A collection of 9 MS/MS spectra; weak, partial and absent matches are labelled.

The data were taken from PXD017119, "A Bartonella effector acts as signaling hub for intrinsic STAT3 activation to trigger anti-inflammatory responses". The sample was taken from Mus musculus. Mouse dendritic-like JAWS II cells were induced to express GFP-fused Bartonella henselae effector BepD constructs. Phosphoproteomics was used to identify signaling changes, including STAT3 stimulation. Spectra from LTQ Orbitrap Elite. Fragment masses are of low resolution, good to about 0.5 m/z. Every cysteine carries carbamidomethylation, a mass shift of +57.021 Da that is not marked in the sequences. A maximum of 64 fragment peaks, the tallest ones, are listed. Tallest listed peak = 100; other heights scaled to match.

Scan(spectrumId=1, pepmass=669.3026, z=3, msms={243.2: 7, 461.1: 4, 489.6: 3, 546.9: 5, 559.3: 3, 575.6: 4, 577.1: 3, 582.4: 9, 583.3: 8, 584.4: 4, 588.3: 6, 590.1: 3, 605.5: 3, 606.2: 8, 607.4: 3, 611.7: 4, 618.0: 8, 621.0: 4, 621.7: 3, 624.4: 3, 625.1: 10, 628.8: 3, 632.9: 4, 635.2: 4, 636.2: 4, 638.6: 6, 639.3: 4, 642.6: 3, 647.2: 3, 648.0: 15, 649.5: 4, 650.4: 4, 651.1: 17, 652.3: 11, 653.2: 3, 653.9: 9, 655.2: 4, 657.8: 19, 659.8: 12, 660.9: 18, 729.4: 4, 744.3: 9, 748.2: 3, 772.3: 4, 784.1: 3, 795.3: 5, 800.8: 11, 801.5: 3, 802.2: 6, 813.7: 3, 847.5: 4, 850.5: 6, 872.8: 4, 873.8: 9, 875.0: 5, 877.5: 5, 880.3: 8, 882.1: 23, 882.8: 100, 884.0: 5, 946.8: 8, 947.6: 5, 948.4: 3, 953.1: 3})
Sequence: LEVAS[Phospho]ALM[Oxidation]SSADNAFDLR
Est. probability: 0.75
Could also be: LEVASALM[Oxidation]SS[Phospho]ADNAFDLR [0.10]; LEVASALM[Oxidation]S[Phospho]SADNAFDLR [0.10]
Same sequence; the site is what is uncertain.
Peak identities for the first candidate: 882.8: y16^2+, 651.1: b6, 946.8: y17^2+, 243.2: b2, 850.5: y7

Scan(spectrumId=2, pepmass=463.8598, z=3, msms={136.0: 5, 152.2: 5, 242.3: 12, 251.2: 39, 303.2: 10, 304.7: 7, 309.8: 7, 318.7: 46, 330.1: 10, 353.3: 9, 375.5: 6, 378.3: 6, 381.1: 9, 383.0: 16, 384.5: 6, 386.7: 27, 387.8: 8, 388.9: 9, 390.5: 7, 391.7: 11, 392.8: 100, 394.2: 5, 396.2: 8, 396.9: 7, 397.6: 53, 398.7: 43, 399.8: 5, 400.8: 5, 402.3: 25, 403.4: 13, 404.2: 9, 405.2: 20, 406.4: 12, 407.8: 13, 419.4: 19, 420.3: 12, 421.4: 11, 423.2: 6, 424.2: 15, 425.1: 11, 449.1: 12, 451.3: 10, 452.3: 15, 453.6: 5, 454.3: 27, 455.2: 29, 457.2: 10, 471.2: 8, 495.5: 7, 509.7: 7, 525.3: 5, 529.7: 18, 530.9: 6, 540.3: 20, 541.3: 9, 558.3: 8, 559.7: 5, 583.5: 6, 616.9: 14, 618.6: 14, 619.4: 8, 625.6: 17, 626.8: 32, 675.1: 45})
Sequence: SHRSS[Phospho]VS[Phospho]SVGAR
Est. probability: 0.20
Could also be: SHRSS[Phospho]VSS[Phospho]VGAR [0.15]; S[Phospho]HRSSVS[Phospho]SVGAR [0.15]; SHRS[Phospho]SVS[Phospho]SVGAR [0.15]
Same sequence; the site is what is uncertain.
Peak identities for the first candidate: 402.3: y4, 303.2: y3, 451.3: b7^2+, 381.1: b3, 353.3: a3, 558.3: y6-98, 471.2: y5-18, 495.5: b9-98^2+, 378.3: y7^2+, 583.5: y10^2+

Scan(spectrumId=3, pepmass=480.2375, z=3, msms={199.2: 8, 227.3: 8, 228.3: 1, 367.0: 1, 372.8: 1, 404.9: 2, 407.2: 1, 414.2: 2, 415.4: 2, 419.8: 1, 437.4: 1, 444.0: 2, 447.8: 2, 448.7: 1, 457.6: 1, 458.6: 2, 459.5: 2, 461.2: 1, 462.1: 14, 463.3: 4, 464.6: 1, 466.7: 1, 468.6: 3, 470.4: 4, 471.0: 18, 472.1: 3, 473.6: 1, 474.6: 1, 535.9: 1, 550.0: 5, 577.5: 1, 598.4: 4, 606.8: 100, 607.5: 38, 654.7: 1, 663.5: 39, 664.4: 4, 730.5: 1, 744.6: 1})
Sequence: no peptide assigned

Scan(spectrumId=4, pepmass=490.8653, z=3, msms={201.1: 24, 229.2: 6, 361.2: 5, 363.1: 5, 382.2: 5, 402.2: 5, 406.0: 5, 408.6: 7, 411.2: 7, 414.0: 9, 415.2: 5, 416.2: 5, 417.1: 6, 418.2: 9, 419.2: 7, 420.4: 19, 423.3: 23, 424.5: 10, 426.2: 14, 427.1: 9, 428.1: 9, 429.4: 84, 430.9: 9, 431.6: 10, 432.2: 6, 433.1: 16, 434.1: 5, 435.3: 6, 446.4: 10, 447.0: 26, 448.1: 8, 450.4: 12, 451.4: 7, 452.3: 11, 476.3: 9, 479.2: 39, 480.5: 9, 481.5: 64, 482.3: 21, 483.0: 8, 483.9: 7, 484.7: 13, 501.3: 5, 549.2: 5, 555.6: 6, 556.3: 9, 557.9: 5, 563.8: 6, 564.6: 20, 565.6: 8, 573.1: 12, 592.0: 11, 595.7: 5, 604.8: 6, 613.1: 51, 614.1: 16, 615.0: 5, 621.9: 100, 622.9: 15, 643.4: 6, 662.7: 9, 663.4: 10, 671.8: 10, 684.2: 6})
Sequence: not identified

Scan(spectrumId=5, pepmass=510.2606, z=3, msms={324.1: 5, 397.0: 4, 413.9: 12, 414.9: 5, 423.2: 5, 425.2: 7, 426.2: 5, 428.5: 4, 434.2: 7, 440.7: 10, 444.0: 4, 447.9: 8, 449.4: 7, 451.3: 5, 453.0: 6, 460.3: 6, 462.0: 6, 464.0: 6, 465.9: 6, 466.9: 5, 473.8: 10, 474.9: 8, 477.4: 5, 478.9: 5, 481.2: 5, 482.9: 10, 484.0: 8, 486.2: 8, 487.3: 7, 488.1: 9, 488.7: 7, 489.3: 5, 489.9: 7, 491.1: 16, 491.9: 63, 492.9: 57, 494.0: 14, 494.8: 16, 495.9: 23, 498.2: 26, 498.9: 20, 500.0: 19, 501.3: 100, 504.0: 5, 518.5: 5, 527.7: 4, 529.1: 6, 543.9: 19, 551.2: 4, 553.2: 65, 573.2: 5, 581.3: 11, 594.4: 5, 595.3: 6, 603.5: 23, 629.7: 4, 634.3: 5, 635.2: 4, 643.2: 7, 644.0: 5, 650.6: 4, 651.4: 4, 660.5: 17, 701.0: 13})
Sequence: LET[Phospho]KEM[Oxidation]LQSIIK
Est. probability: 0.65
Could also be: LETKEM[Oxidation]LQS[Phospho]IIK [0.05]
Same sequence; the site is what is uncertain.
Peak identities for the first candidate: 553.2: y9^2+, 460.3: y4

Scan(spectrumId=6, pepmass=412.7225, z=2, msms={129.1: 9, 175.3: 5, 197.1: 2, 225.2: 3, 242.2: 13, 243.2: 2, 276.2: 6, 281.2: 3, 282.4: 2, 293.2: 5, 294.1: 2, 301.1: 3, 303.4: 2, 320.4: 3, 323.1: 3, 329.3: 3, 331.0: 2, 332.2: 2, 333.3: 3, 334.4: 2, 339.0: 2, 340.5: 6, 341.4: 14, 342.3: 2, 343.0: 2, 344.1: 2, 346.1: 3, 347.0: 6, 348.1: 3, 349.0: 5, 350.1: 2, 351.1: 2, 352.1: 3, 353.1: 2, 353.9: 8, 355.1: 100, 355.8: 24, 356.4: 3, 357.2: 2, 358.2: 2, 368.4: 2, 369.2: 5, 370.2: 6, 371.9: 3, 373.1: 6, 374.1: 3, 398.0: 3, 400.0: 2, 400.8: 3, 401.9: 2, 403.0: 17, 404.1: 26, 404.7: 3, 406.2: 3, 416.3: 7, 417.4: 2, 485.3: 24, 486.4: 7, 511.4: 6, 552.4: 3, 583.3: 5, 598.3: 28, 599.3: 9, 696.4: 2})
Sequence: KIS[Phospho]GALR
Est. probability: 0.99
Peak identities: 598.3: y6-98, 485.3: y5-98, 341.4: y3-18, 242.2: b2, 599.3: y6-98 13C, 416.3: y4, 486.4: y5-98 13C, 583.3: y5, 225.2: b2-17, 552.4: b6-98, 696.4: y6, 368.4: b4-98, 417.4: y4 13C

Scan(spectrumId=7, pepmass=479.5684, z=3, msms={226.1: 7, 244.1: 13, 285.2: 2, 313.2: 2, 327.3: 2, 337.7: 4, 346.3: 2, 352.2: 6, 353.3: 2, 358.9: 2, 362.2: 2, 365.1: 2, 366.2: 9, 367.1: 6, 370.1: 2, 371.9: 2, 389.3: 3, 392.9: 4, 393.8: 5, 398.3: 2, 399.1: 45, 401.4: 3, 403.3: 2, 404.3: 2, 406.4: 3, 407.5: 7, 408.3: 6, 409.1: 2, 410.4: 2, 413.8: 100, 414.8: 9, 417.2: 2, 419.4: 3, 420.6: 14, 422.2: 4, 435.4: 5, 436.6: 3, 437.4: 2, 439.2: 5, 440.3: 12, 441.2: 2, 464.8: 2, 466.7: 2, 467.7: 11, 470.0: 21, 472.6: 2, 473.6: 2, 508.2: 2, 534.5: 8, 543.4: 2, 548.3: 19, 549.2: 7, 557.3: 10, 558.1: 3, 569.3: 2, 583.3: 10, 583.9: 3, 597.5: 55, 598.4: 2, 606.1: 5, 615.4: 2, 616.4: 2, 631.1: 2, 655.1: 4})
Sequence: PQATAKEQIQS[Phospho]R
Est. probability: 0.90
Peak identities: 597.5: b6, 470.0: y3, 548.3: b10^2+, 420.6: y6^2+, 244.1: y2-98, 583.3: y4, 557.3: y10-98^2+, 226.1: b2, 598.4: b6 13C

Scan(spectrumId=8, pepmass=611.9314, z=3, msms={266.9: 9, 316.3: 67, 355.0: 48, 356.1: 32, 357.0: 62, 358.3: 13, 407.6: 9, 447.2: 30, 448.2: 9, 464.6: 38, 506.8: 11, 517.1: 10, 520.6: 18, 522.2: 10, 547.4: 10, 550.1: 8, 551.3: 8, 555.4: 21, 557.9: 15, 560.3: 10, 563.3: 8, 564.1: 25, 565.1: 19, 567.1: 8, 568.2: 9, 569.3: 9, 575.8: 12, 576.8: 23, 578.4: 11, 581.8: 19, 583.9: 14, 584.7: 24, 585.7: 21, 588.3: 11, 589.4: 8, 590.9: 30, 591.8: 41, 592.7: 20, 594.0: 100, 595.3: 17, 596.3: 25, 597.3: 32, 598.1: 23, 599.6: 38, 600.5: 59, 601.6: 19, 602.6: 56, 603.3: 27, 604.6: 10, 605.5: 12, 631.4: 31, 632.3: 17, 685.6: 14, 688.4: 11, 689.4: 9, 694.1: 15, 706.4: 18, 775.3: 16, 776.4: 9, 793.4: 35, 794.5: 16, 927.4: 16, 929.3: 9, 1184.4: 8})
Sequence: no confident match

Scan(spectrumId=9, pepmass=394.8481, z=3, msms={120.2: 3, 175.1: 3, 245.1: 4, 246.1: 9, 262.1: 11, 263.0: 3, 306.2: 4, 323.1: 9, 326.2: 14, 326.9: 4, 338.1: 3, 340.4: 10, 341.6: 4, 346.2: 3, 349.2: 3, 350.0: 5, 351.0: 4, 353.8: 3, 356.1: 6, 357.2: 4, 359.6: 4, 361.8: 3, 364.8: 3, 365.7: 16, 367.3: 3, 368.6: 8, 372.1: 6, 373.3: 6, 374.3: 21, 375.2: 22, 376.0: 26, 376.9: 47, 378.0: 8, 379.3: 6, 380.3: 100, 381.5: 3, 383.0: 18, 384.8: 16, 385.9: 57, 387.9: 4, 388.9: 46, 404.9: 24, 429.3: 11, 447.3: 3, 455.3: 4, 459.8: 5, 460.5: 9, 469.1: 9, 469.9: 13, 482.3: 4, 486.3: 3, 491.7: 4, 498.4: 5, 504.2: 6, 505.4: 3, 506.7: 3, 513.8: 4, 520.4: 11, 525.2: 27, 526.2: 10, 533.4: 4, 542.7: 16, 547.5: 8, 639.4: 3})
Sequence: LAFLSS[Phospho]KT[Phospho]R
Est. probability: 0.50
Could also be: LAFLS[Phospho]SKT[Phospho]R [0.25]; T[Phospho]PVNWKDSR [0.10]
Peak identities for the first candidate: 388.9: precursor-18^3+, 326.2: y4^2+, 356.1: y2, 120.2: Imm-F, 338.1: y2-18, 175.1: y1